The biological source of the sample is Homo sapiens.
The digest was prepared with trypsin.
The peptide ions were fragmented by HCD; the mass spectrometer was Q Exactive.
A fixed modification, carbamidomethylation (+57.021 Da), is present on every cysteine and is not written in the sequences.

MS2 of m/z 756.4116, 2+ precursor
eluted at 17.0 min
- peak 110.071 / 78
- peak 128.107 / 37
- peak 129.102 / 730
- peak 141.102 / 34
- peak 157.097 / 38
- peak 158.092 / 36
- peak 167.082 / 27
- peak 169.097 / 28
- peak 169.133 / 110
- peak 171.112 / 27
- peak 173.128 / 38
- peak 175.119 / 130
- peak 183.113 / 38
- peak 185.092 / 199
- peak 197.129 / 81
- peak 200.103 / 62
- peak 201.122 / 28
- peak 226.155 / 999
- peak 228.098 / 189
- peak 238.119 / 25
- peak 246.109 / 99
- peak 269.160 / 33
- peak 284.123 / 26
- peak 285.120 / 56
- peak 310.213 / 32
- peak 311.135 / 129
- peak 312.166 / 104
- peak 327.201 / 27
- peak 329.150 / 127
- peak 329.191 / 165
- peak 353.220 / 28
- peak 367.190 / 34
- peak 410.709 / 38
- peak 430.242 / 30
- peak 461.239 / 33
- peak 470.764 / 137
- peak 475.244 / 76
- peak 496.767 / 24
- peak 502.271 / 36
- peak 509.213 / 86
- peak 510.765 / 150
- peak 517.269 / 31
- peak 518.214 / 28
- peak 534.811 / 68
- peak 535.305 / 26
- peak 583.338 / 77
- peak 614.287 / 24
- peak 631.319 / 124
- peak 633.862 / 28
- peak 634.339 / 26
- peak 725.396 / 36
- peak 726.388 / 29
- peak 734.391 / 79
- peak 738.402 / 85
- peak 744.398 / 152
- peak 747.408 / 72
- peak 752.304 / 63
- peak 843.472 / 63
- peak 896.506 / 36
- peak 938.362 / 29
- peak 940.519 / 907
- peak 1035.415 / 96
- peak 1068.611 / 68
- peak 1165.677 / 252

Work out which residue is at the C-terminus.
R (arginine).

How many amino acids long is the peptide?
It contains 15 residues.

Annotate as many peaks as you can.
226.155 -> int(PK), 940.519 -> y9, 1165.677 -> y11, 228.098 -> b3-H2O, 329.191 -> y3, 744.398 -> y7, 470.764 -> y9++, 175.119 -> y1, 329.150 -> b4-H2O, 631.319 -> y6, 169.133 -> int(PV-CO), 312.166 -> y3-NH3, 246.109 -> b3, 197.129 -> int(PV), 583.338 -> y11++, 747.408 -> precursor-H2O++, 534.811 -> y10++, 1068.611 -> y10, 843.472 -> y8, 158.092 -> y1-NH3, 310.213 -> int(PVI), 517.269 -> y5, 430.242 -> y4, 726.388 -> y7-H2O, 633.862 -> y12++, 327.201 -> int(TPK), 614.287 -> y6-NH3

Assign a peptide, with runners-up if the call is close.
SGTTPKPVINSTPGR
P(correct): 0.99

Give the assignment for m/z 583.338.
Assignment for m/z 583.338: y11++, i.e. the last 11 residues (PKPVINSTPGR), charge 2+.